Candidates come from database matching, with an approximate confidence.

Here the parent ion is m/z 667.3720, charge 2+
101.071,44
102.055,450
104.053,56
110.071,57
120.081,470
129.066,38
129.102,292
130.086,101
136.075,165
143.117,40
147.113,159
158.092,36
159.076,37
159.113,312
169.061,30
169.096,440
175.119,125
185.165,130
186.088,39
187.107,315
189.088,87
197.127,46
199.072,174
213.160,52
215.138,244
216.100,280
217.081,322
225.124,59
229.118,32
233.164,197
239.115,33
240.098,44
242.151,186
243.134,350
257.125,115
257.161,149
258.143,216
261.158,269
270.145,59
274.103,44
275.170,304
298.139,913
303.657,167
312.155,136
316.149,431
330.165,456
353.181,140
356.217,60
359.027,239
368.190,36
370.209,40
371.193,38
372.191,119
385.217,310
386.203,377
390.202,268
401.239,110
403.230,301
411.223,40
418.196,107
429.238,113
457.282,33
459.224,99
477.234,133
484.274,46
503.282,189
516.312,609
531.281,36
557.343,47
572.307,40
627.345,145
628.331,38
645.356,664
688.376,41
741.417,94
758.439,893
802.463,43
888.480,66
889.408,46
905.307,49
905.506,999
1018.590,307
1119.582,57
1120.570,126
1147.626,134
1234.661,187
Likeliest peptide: VSELFLELQQK, probability 0.99
PTMs: none | Formula: C61H100N14O19 | Calculated monoisotopic mass: 1332.7289 Da | Error: +0.4 ppm | Bond coverage: 10 of 10 | Protein match: Aldehyde-alcohol dehydrogenase (adhE, A0AAX1K2M4) | Taxon: Streptococcus mutans | Precursor neutral mass: 1332.729 Da
Annotated peaks: 101.071 = Q immonium, 102.055 = E immonium, 120.081 = F immonium, 129.102 = y1-H2O, 130.086 = y1-NH3, 147.113 = y1, 159.113 = a2, 169.096 = b2-H2O, 187.107 = b2, 189.088 = internal-SE-CO, 199.072 = internal-SE-H2O, 215.138 = internal-EL-CO, 217.081 = internal-SE, 225.124 = internal-EL-H2O, 233.164 = internal-LF-CO, 242.151 = internal-LQ, 243.134 = internal-EL, 257.125 = internal-QQ, 257.161 = y2-H2O, 258.143 = y2-NH3, 261.158 = internal-LF, 275.170 = y2, 298.139 = b3-H2O, 312.155 = internal-SEL-H2O, 316.149 = b3, 330.165 = internal-SEL, 353.181 = internal-ELQ-H2O, 356.217 = internal-LEL, 370.209 = internal-LQQ, 371.193 = internal-ELQ, 372.191 = internal-ELF-H2O, 385.217 = y3-H2O, 386.203 = y3-NH3, 390.202 = internal-ELF, 403.230 = y3, 411.223 = b4-H2O, 477.234 = internal-SELF, 484.274 = internal-LELQ, 503.282 = internal-ELFL, 516.312 = y4, 627.345 = y5-H2O, 628.331 = y5-NH3, 645.356 = y5, 741.417 = y6-NH3, 758.439 = y6, 888.480 = y7-NH3, 905.506 = y7, 1018.590 = y8, 1147.626 = y9, 1234.661 = y10

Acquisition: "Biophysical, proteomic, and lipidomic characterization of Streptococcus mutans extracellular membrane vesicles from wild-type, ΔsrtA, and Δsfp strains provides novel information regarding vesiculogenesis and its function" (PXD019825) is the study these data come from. Sample species: Streptococcus mutans serotype C. Conditions of this sample: material: cytoplasmic membrane; medium: Terleckyj defined medium; genotype: wild type. enzyme=trypsin. Spectra were acquired on Q Exactive HF.